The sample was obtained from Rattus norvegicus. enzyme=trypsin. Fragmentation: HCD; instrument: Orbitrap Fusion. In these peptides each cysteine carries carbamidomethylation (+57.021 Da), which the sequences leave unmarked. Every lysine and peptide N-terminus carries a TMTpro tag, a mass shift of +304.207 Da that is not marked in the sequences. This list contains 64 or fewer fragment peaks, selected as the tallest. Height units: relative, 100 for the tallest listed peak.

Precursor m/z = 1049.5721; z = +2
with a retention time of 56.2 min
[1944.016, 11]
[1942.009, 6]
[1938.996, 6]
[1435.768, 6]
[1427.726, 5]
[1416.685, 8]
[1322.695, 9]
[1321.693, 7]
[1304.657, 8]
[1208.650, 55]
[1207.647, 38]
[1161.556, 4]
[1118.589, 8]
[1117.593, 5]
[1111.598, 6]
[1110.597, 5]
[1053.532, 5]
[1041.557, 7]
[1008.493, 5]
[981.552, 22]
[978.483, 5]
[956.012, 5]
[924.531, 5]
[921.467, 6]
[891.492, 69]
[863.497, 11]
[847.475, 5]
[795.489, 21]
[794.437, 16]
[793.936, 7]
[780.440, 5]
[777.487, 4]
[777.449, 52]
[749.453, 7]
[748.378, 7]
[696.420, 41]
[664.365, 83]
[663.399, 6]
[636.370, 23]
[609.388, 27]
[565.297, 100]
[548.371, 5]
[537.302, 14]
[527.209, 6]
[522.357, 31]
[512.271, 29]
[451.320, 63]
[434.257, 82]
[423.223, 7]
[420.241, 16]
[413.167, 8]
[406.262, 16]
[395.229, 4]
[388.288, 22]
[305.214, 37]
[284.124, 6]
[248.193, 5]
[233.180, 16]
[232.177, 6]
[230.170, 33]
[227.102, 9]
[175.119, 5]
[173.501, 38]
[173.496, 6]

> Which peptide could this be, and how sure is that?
{"EMVLNPEGEVSSAK": "99%"}

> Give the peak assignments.
451.32 is y1 | 522.36 is y2 | 609.39 is y3 | 696.42 is y4 | 795.49 is y5 | 924.53 is y6 | 981.55 is y7 | 1110.60 is y8 | 1207.65 is y9 | 1321.69 is y10 | 434.26 is b1 | 565.30 is b2 | 664.37 is b3 | 777.45 is b4 | 891.49 is b5 | 1117.59 is b7 | 1304.66 is y10-17 | 406.26 is a1 | 537.30 is a2 | 636.37 is a3 | 749.45 is a4 | 863.50 is a5 | 227.10 is int(PE) | 284.12 is int(PEG) | 413.17 is int(PEGE) | 305.21 is tag ion | 1111.60 is y8 M+1 | 1208.65 is y9 M+1 | 1322.70 is y10 M+1

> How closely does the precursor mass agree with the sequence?
By calculation the m/z is 1049.5709, which means an error of +1.1 ppm.

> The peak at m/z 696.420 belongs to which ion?
The annotation at m/z 696.420 is y4, which stands for the last 4 residues (SSAK), charge 1+.

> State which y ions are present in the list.
y1, y2, y3, y4, y5, y6, y7, y8, y9 and y10.